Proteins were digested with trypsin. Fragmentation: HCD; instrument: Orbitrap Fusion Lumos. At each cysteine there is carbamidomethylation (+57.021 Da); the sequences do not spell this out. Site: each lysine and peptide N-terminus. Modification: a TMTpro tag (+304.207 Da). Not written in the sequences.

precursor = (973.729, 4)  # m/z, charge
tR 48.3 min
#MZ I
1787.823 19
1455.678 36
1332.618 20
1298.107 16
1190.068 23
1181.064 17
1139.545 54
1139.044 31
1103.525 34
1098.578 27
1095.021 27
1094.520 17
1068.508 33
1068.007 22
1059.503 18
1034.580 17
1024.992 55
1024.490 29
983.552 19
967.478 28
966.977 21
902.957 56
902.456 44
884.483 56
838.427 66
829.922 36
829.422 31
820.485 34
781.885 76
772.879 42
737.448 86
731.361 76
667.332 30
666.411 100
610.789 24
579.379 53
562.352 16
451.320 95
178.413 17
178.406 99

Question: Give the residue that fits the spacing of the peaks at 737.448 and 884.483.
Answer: That is a gap of 147.035, so it matches methionine (M) with oxidation (residue mass 147.035).

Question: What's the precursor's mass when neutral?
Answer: It comes to 3890.887 Da, via (m/z − 1.00728) × 4.

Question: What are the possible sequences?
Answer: DRPSESDELQTIQEDSAATSESLDVM[Oxidation]ASQK
Match probability: 99%

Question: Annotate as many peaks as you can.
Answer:
ion	m/z
y1	451.320
y2-17	562.352
y2	579.379
b8^2	610.789
y3	666.411
b9^2	667.332
b10^2	731.361
y4	737.448
b11-18^2	772.879
b11^2	781.885
y5-64	820.485
b12-18^2	829.422
b12-18^2 13C	829.922
b12^2	838.427
y5	884.483
b13^2	902.456
b13^2 13C	902.957
b14^2	966.977
b14^2 13C	967.478
y6	983.552
b15^2	1024.490
b15^2 13C	1024.992
y7-64	1034.580
b16-17^2	1059.503
b16^2	1068.007
b16^2 13C	1068.508
b17-18^2	1094.520
b17-17^2	1095.021
y7	1098.578
b17^2	1103.525
b18^2	1139.044
b18^2 13C	1139.545
b19-17^2	1181.064
b22-17^2	1332.618

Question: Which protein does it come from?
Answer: Myelin basic protein (MBP, P02686), residues 109 to 138.

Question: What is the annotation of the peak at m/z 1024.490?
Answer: That's b15^2 at m/z 1024.490, in other words the first 15 residues (DRPSESDELQTIQED), charge 2+.

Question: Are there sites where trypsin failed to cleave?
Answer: No missed cleavages.

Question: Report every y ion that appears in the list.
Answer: y1, y2, y3, y4, y5, y6 and y7.